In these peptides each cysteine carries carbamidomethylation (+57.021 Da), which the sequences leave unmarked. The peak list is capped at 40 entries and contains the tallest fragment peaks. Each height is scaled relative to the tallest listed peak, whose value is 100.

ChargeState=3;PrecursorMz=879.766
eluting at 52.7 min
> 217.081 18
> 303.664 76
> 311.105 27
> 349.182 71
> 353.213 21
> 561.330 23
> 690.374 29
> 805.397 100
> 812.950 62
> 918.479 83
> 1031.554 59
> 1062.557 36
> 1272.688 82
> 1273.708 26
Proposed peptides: {"YM(+15.99)IAQANAAIDENGQLIDELVSSR": 0.90}
Modified residues: oxidation on M2; Calculated monoisotopic mass: 2636.2752 Da; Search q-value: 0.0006; Protein match: DNA-directed RNA polymerase subunit beta (rpoB, A0A0J5VT28); Order taken from the database: Y1-M2, I3-Q15, L20-V21, S22-R24
Annotation:
y3 349.182
y5 561.330
y6 690.374
y7 805.397
y8 918.479
y9 1031.554
b2 311.105

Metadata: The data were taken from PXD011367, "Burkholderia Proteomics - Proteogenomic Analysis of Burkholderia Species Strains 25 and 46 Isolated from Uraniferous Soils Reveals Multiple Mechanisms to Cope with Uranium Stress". Source species: Burkholderia sp. H5.7(2011). The proteins underwent trypsin digestion. Run on Q Exactive.